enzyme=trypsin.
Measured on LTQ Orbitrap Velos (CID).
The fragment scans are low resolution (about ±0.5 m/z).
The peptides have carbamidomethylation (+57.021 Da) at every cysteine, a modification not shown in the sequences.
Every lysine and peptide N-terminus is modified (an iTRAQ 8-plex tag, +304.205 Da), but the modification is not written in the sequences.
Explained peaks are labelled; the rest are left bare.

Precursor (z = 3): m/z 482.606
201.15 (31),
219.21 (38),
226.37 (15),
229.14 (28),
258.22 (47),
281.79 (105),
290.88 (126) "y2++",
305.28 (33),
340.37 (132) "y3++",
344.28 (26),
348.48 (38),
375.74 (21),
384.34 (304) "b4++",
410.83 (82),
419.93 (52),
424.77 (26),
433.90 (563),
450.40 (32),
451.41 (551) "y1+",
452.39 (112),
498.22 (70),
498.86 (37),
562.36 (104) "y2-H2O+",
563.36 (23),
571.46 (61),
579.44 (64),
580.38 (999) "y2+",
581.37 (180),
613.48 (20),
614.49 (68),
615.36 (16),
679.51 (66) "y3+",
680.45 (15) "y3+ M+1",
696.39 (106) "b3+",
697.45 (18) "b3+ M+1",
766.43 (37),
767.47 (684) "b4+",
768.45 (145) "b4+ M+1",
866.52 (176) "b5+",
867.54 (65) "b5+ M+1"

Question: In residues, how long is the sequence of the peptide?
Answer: Residues: 7.

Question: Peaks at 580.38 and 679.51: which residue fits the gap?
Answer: The spacing of 99.13 matches valine (V), whose residue mass is 99.07.

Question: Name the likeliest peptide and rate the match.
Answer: FEDAVEK (confidence 0.99)

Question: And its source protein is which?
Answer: Coatomer subunit alpha (Copa, G3V6T1, Rattus norvegicus), residues 1025 to 1031.